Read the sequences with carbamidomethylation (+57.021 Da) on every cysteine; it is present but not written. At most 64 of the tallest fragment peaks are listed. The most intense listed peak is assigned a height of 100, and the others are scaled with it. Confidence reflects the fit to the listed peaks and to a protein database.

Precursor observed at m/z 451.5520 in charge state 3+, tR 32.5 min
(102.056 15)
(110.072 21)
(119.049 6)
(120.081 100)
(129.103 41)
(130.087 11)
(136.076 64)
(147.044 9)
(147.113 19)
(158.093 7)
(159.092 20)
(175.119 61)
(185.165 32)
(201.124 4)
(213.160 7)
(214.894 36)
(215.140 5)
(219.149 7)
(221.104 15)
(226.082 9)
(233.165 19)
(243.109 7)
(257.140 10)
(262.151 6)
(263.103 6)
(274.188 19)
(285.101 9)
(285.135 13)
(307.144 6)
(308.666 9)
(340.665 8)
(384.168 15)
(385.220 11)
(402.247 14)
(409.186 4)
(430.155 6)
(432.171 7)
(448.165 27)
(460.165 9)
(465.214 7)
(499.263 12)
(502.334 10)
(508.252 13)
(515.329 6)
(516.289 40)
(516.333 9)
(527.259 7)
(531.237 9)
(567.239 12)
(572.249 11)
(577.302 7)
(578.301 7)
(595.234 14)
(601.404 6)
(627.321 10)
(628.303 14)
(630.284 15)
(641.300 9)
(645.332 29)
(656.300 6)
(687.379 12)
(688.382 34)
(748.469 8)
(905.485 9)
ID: YM[Oxidation]HFLENQVR [99%]
Elemental formula: C60H89N17O17S | Precursor error: -0.1 ppm | Bond coverage: 7 of 9
What each peak is: 175.119 y1 +R, 274.188 y2 +V, 402.247 y3 +Q, 516.289 y4 +N, 645.332 y5 +E, 905.485 y7 +FL, 448.165 b3 +YM[Oxidation]H, 595.234 b4 +F, 158.093 y1-NH3, 385.220 y3-NH3, 499.263 y4-NH3, 627.321 y5-H2O, 628.303 y5-NH3, 384.168 b3-CH4SO, 430.155 b3-H2O, 531.237 b4-CH4SO, 567.239 a4, 243.109 internal-NQ, 257.140 internal-HF-CO, 285.101 internal-M[Oxidation]H, 285.135 internal-HF, 432.171 internal-M[Oxidation]HF, 527.259 internal-HFLE, 102.056 imm(E), 110.072 imm(H), 120.081 imm(F), 136.076 imm(Y)

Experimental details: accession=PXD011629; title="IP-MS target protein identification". The sample: material: SDS-PAGE gel band of immunoprecipitate; treatment: immunoprecipitation with monoclonal antibody; extract: antibody pull-down, in-gel digest. For digestion, trypsin was used. Peptides were fragmented with HCD.